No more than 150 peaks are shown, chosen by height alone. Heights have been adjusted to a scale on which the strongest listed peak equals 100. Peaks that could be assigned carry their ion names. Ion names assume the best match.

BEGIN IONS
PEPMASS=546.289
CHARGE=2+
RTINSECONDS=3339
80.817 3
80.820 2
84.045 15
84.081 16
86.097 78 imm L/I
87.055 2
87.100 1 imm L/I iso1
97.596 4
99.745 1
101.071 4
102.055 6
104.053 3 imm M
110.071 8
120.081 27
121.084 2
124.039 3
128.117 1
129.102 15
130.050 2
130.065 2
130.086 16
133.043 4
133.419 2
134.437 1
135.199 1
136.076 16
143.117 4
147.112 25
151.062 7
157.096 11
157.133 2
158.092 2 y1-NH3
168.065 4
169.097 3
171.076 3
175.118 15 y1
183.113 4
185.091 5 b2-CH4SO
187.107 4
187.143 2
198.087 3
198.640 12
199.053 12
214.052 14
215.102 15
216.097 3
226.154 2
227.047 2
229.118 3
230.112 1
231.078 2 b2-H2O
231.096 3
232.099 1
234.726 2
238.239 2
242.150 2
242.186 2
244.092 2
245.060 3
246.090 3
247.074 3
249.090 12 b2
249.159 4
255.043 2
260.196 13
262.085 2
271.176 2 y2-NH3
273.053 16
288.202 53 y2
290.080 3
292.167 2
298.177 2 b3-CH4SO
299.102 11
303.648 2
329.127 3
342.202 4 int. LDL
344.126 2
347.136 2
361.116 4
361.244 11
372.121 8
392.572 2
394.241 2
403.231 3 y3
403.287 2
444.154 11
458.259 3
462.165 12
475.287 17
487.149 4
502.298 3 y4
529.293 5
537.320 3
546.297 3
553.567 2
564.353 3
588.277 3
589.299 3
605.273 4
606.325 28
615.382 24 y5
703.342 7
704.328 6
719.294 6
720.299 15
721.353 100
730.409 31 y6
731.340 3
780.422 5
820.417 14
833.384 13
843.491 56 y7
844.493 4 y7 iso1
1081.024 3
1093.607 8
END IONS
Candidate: TM[Oxidation]LDLVDLR
Match confidence: secure
Elemental formula: C46H82N12O16S | Calculated mass: 1090.5692 Da | Matched intensity: 31% | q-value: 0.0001

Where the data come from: The sample was prepared from Schistosoma mansoni. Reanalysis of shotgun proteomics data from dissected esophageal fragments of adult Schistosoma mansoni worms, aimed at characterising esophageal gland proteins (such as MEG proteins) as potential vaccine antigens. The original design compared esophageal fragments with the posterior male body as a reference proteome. The sample: material: esophageal fragment of adult worm; time: adult, 45 days after mouse infection. The peptides come from proteins digested with trypsin. Data were collected on Q Exactive HF.